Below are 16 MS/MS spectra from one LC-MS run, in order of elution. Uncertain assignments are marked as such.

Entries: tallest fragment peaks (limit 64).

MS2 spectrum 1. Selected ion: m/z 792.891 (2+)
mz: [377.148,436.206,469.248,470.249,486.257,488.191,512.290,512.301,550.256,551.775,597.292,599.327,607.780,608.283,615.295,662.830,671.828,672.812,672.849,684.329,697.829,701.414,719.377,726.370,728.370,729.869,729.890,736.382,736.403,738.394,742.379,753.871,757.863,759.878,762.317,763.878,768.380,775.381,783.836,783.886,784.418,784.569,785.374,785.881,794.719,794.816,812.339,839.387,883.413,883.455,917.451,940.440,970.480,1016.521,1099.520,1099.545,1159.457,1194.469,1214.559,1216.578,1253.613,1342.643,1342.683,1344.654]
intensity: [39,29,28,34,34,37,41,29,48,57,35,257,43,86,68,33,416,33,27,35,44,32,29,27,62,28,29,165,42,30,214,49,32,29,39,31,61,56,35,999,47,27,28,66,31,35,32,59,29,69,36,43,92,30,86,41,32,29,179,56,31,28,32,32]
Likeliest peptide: ELDKESFHSHVTR (prob. 55%) / ELKDESFHSHVTR (prob. 15%)
Fragment matches for the leading candidate: precursor-18^2+ at 783.886, y11^2+ at 671.828, y5 at 599.327, y6 at 736.382, y8 at 970.480, y9 at 1099.520, y7 at 883.455, b5 at 615.295, y12^2+ at 728.370, y4 at 512.290, b5-18 at 597.292, b6-18 at 684.329, b4 at 486.257, y11-18^2+ at 662.830, y12-18^2+ at 719.377, y11 at 1342.643

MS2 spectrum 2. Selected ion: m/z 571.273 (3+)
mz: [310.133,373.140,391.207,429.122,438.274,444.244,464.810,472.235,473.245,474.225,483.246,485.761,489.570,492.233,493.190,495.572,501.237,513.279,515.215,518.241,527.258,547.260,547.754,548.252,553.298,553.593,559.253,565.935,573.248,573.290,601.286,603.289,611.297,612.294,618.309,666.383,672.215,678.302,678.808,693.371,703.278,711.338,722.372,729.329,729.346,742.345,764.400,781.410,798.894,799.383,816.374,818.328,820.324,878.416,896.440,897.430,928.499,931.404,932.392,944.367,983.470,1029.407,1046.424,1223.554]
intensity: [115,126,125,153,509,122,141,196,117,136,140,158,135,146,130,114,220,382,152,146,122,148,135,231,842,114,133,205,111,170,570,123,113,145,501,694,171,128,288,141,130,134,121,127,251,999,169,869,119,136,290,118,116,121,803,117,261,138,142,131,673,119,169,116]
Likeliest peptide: unknown

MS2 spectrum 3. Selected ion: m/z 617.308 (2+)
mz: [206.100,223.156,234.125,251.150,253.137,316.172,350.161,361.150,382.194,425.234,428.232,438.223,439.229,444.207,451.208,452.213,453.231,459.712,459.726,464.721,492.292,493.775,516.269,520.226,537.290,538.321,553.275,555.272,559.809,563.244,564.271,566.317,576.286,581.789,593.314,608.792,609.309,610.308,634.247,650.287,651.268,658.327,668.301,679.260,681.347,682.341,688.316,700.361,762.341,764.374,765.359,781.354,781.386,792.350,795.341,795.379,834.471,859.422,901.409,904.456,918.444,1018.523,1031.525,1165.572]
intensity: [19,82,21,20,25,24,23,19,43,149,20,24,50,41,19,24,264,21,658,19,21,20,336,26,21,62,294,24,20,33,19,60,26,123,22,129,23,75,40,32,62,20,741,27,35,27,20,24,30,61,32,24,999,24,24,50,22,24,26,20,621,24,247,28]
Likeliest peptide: not identified

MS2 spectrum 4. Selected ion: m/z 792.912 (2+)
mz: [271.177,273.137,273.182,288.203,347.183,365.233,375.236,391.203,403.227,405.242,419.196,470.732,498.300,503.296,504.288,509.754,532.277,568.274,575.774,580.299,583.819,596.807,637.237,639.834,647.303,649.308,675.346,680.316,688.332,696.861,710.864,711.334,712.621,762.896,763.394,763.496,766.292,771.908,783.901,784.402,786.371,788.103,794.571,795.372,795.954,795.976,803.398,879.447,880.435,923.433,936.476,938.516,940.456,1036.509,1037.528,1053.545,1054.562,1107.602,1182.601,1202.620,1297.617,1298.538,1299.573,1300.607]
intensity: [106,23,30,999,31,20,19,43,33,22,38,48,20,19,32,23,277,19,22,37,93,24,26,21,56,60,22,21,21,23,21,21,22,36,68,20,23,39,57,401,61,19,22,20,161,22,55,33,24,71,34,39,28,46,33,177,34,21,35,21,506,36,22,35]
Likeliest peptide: FGAE(me)LIHRDEDIR (prob. 85%)
Modifications: methylation on E4
Calculated mass: 1583.8056 Da
Explained intensity: 72%
Fragment matches: y2 at 288.203, b11 at 1297.617, precursor-17^2+ at 784.402, b5 at 532.277, b9 at 1053.545, y2-17 at 271.177, y9^2+ at 583.819, y7-17 at 923.433, y6-17 at 786.371, b11^2+ at 649.308, precursor-18^2+ at 783.901, y5 at 647.303, y6 at 803.398, y7^2+ at 470.732, b9-17 at 1036.509, b8 at 938.516, b4 at 419.196, b10 at 1182.601, y3 at 403.227, y7 at 940.456, b12-18^2+ at 696.861, y12-17^2+ at 710.864

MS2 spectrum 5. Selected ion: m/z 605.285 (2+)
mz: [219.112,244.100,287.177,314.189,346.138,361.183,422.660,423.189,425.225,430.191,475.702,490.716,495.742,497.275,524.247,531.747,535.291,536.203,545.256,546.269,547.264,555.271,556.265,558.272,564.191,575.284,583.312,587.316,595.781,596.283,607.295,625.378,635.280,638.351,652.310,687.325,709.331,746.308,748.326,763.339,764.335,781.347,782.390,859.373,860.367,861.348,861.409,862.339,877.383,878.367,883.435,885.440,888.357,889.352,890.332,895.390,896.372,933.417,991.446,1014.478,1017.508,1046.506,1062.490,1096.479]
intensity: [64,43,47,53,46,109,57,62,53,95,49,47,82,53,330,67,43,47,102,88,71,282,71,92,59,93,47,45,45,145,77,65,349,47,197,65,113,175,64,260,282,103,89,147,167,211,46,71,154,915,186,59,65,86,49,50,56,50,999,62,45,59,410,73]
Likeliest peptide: no confident match

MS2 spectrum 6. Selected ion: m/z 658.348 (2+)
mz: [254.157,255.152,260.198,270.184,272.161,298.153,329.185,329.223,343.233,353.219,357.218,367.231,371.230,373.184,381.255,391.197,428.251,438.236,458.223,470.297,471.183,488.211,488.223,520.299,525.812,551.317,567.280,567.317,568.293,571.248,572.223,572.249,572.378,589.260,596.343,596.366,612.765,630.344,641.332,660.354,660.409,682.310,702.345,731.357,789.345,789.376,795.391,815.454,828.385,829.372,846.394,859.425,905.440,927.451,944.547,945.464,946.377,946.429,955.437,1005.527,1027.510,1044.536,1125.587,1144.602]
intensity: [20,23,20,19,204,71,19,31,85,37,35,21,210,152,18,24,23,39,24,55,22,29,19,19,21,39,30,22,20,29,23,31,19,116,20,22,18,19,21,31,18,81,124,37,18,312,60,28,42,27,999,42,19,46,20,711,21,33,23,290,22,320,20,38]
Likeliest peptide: TAVVVGSITDDT(-h2o)R (prob. 50%) / TAVVVGSITDD(-h2o)TR (prob. 25%) / TAVVVGSITD(-h2o)DTR (prob. 10%)
Fragment matches for the leading candidate: y8 at 846.394, y9 at 945.464, y10 at 1044.536, y7 at 789.376, b4 at 371.230, b3 at 272.161, y3 at 373.184, y6 at 702.345, y5 at 589.260, a4 at 343.233, b5 at 470.297, y9-18 at 927.451, y8-18 at 828.385, b4-18 at 353.219, y4 at 488.211, y5-18 at 571.248, y8-17 at 829.372, y4-17 at 471.183, y10-17 at 1027.510, b7-18 at 596.343, y11-18 at 1125.587, int(AVV) at 270.184

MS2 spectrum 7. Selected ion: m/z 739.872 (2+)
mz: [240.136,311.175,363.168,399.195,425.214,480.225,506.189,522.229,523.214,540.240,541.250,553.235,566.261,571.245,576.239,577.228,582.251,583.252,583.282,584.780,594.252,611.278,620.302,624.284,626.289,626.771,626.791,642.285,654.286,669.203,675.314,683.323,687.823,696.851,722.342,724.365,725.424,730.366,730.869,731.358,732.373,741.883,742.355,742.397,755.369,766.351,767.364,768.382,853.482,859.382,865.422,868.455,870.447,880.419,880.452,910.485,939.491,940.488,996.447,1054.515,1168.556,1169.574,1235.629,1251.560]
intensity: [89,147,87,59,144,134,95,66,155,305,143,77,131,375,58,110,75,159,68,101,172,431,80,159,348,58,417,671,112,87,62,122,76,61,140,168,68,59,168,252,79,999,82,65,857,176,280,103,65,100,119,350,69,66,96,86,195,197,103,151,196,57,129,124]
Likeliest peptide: LNANDAILAS(-h2o)DDHK (prob. 15%) / LNANDAILASD(-h2o)DHK (prob. 10%)
Fragment matches for the leading candidate: y7 at 767.364, precursor-17^2+ at 731.358, precursor-18^2+ at 730.869, y5 at 583.252, y13^2+ at 683.323, y6 at 654.286, y8 at 880.452, b6-17 at 582.251, y3 at 399.195

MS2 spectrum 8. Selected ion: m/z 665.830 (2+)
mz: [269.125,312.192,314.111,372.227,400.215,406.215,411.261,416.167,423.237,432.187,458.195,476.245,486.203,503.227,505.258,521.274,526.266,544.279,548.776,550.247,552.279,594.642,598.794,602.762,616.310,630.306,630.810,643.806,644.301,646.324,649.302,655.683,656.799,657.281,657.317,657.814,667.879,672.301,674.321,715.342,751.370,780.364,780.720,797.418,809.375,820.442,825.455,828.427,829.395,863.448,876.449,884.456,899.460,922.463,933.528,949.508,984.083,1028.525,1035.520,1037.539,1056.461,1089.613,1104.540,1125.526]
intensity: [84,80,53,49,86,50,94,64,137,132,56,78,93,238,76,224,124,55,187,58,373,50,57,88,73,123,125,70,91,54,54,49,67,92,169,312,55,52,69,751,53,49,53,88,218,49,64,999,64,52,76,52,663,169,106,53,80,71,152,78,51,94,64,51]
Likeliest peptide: AYS(-h2o)QALYEFTR (prob. 85%)
Modifications: dehydration on S3
Calculated mass: 1329.6354 Da
Explained intensity: 51%
Fragment matches: y6 at 828.427, y5 at 715.342, y7 at 899.460, y4 at 552.279, b5 at 503.227, y9^2+ at 548.776, precursor-17^2+ at 657.317, y3 at 423.237, b4 at 432.187, y10^2+ iso1 at 630.810, y10^2+ at 630.306, b5-17 at 486.203, int(S(-h2o)QA) at 269.125, y8-18^2+ at 505.258, b6 at 616.310

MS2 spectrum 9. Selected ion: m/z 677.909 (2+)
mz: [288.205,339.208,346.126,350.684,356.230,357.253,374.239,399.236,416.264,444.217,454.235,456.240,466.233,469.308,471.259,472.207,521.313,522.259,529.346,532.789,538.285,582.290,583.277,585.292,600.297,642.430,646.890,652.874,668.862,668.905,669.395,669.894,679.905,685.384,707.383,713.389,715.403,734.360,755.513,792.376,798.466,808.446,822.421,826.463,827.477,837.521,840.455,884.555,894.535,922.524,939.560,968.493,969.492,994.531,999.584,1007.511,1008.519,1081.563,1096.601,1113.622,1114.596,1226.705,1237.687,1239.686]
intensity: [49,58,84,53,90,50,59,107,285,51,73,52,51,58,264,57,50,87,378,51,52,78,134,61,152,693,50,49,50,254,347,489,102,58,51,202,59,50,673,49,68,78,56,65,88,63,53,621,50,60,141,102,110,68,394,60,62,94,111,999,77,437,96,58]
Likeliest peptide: not identified

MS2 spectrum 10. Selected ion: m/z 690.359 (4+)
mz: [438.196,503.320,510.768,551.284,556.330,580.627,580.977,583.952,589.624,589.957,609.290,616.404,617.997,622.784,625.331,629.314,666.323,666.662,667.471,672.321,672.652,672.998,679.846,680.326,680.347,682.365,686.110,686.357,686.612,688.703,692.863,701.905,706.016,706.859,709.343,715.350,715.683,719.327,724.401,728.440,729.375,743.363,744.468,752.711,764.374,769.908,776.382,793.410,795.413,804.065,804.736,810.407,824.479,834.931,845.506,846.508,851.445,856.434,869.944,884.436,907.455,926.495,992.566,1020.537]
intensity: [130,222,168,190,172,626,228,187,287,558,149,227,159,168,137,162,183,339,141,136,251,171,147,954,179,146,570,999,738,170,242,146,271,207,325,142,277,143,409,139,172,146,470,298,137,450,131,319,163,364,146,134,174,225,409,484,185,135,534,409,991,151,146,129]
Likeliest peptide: QPTELE(-h2o)LNIAEHQGSHFTQIATALK (prob. 40%) / QPT(-h2o)ELELNIAEHQGSHFTQIATALK (prob. 30%) / QPTE(-h2o)LELNIAEHQGSHFTQIATALK (prob. 15%)
Fragment matches for the leading candidate: precursor-17^4+ iso1 at 686.357, b8 at 907.455, b6 at 680.326, precursor-17^4+ iso2 at 686.612, precursor-17^4+ at 686.110, b16^3+ iso1 at 589.957, y16^2+ at 869.944, y7 at 744.468, y14^2+ at 769.908, y8 at 845.506, b7 at 793.410, b20^3+ at 752.711, b16^3+ at 589.624, b18^3+ iso1 at 672.652, y13-17^2+ at 692.863, y6 at 616.404, y5 at 503.320, b5-18 at 551.284, y17^3+ at 617.997, y17^2+ at 926.495, b13^2+ at 743.363, y9 at 992.566, b18^3+ at 672.321, b21^3+ at 776.382, b4-18 at 438.196, b9 at 1020.537

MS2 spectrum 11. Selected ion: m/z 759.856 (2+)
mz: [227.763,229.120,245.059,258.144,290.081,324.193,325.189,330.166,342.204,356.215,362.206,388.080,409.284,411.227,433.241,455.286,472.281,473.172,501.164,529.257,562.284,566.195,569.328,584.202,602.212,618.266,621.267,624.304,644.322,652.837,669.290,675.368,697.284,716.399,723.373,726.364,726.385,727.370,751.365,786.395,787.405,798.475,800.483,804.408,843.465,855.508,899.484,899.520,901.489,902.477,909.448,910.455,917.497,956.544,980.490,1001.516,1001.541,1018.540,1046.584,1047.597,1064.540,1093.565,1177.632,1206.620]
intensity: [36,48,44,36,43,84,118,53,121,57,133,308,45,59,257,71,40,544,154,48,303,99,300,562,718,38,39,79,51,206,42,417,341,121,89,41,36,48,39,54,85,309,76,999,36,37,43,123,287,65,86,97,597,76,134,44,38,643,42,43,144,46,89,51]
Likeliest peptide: C(pyrocam)EDITIELEASQK (prob. 70%)
Fragment matches: y7 at 804.408, b5 at 602.212, y9 at 1018.540, y8 at 917.497, b5-18 at 584.202, a4 at 473.172, y6 at 675.368, b6-18 at 697.284, b3 at 388.080, y5 at 562.284, y4 at 433.241, b4 at 501.164, y3 at 362.206, int(IEL) at 356.215, y7-18 at 786.395, int(DIT) at 330.166, int(DI) at 229.120, a2 at 245.059, y9-17 at 1001.516, y8-18 at 899.484, y2-17 at 258.144

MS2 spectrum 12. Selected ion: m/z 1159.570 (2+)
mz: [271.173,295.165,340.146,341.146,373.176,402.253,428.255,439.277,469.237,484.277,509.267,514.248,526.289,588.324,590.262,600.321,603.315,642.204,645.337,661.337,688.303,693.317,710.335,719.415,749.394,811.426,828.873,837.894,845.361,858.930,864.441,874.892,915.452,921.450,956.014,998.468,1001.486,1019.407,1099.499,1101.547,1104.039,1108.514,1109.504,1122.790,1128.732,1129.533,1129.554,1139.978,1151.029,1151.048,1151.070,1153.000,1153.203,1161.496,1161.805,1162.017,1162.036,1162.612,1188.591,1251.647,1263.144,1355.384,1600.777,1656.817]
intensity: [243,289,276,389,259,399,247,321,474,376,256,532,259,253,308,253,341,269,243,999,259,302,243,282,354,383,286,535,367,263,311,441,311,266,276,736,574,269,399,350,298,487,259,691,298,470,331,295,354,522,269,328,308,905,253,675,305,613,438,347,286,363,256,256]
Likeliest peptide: FRELDAVELDPLPENIC(cam)MR isolated at M+1 (prob. 60%)
Fragment matches: b5 at 661.337, y17-18^2+ at 998.468, b10 at 1188.591, y9 at 1129.554, y5 at 693.317, y14 at 1656.817

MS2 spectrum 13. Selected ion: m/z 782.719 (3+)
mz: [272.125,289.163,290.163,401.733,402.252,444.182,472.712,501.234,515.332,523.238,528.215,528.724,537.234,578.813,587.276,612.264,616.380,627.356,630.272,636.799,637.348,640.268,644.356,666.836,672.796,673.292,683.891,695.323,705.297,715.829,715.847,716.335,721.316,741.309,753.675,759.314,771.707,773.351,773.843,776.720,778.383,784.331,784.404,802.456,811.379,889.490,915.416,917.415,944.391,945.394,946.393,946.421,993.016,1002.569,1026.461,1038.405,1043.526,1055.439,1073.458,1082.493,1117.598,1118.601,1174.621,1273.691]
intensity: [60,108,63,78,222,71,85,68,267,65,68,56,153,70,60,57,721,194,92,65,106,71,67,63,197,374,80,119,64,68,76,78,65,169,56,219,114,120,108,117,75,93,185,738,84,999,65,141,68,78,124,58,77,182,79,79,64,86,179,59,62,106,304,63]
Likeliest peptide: no confident match

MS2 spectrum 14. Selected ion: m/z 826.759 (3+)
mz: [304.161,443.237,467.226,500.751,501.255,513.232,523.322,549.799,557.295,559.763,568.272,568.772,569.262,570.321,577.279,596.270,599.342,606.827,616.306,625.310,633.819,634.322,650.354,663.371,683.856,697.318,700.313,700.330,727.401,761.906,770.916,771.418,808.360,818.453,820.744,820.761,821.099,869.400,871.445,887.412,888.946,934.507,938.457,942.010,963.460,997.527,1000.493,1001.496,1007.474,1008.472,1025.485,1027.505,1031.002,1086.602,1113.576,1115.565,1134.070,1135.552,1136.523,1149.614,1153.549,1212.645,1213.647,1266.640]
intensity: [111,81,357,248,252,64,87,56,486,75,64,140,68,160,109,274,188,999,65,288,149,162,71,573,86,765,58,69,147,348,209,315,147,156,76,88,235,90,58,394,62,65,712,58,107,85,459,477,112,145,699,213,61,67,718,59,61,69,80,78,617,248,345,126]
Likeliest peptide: unknown

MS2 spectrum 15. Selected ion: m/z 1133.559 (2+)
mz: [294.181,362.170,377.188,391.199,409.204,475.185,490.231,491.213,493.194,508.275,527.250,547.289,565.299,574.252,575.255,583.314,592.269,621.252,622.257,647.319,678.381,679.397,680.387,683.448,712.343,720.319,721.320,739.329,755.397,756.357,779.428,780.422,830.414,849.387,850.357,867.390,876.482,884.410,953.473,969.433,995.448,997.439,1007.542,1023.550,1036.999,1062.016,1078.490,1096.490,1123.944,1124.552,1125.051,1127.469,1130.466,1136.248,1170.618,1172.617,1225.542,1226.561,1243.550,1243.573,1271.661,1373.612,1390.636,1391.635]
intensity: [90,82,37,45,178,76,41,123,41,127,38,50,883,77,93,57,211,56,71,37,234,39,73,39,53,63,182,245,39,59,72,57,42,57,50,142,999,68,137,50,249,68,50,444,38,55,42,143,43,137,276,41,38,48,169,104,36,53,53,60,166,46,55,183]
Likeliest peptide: no reliable match

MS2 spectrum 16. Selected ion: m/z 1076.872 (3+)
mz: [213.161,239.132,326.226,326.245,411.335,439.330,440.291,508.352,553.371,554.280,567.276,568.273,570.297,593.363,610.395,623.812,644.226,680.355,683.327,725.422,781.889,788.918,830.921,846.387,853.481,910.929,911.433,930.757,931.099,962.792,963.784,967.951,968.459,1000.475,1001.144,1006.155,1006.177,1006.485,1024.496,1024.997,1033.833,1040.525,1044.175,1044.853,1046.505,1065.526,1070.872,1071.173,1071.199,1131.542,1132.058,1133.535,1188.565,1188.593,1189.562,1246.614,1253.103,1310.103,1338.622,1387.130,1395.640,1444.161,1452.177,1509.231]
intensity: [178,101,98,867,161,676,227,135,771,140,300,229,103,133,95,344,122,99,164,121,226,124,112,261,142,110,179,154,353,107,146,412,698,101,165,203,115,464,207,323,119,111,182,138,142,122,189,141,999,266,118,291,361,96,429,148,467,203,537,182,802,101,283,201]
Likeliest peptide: no reliable match

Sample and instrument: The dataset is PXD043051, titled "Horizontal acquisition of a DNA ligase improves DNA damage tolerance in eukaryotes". Species of origin: Adineta vaga. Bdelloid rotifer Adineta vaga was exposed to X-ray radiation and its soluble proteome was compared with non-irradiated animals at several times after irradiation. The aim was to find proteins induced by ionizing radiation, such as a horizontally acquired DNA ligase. Sample details: material: whole animal soluble protein extract. The proteins had been digested by trypsin. The peptides were measured on timsTOF Pro.